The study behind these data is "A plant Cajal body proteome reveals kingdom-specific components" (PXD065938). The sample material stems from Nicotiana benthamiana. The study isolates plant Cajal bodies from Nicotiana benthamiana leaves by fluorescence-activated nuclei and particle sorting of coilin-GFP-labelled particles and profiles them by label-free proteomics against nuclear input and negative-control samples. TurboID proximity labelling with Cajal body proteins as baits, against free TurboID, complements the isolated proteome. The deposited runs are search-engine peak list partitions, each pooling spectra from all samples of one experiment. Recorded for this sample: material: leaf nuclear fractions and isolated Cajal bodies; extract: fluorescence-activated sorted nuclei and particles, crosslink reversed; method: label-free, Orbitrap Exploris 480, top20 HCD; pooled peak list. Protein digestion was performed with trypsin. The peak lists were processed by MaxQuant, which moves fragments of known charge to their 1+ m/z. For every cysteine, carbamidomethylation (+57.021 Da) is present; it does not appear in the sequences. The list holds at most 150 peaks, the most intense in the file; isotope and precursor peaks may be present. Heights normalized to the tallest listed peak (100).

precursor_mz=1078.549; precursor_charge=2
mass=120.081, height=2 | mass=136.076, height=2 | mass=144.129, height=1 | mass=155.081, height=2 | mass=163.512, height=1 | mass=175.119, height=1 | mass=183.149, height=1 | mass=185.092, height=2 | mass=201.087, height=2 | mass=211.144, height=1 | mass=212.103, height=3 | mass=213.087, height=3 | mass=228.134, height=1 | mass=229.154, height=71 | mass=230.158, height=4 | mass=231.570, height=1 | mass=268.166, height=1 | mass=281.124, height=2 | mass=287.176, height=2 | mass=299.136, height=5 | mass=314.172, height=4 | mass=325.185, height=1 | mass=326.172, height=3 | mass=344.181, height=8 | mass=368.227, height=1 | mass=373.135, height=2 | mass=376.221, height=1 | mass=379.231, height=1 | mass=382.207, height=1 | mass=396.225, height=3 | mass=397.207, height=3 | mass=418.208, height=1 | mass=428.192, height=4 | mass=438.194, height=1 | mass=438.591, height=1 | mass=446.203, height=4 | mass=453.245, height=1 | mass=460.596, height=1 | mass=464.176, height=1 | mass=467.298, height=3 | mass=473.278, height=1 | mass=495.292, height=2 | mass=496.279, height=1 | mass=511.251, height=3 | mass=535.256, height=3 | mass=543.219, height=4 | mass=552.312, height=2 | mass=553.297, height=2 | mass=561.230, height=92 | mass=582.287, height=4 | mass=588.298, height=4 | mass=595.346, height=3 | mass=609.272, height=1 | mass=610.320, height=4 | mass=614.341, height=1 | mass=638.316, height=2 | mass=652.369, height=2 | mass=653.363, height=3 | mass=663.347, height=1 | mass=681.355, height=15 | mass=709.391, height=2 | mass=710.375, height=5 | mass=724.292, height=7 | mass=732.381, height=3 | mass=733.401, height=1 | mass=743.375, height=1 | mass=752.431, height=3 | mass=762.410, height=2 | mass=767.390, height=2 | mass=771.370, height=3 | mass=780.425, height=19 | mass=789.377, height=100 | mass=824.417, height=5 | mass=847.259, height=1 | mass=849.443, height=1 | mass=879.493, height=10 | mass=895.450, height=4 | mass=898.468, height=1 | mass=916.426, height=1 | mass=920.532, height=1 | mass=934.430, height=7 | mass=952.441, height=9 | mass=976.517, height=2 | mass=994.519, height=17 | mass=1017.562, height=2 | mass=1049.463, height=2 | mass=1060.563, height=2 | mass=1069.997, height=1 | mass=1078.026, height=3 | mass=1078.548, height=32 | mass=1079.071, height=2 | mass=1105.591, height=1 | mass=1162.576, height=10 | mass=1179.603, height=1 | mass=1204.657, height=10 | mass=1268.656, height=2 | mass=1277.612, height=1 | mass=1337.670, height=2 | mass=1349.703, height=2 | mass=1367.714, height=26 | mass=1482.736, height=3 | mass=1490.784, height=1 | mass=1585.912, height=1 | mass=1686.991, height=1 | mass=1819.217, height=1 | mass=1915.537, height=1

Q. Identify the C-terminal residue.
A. Residue: leucine or isoleucine (L/I).

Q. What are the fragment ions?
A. [(229.154, "y2 +PL"), (344.181, "y3 +D"), (789.377, "y8"), (952.441, "y9 +Y"), (1162.576, "y11 +PL"), (1277.612, "y12 +D"), (228.134, "b3 +VAG"), (382.207, "b5 +GP"), (495.292, "b6 +L"), (552.312, "b7 +G"), (681.355, "b8 +E"), (780.425, "b9 +V"), (879.493, "b10 +V"), (994.519, "b11 +D"), (1204.657, "b13 +PL"), (1367.714, "b14 +Y"), (211.144, "y2-H2O"), (326.172, "y3-H2O"), (771.370, "y8-H2O"), (934.430, "y9-H2O"), (663.347, "b8-H2O"), (762.410, "b9-H2O"), (976.517, "b11-H2O"), (1349.703, "b14-H2O"), (467.298, "a6"), (653.363, "a8"), (752.431, "a9"), (1078.548, "parent++"), (155.081, "int GP"), (185.092, "int DP-CO"), (212.103, "int GGP"), (213.087, "int DP"), (268.166, "int GPL"), (299.136, "int PGGS"), (314.172, "int VVD"), (325.185, "int GGPL"), (397.207, "int PLGE"), (446.203, "int PGGSF"), (496.279, "int PLGEV"), (561.230, "int PGGSFD"), (595.346, "int PLGEVV"), (120.081, "Imm-F"), (136.076, "Imm-Y"), (230.158, "y2 iso1")]

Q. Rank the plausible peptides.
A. VAGGPLGEVVDPLYPGGSFDPL (confident, 99%)

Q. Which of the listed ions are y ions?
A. y2, y3, y8, y9, y11 and y12.

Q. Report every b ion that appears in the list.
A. b3, b5, b6, b7, b8, b9, b10, b11, b13 and b14.

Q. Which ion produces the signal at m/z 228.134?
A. m/z: 228.134 | Ion: b3 | Description: the first 3 residues (VAG), charge 1+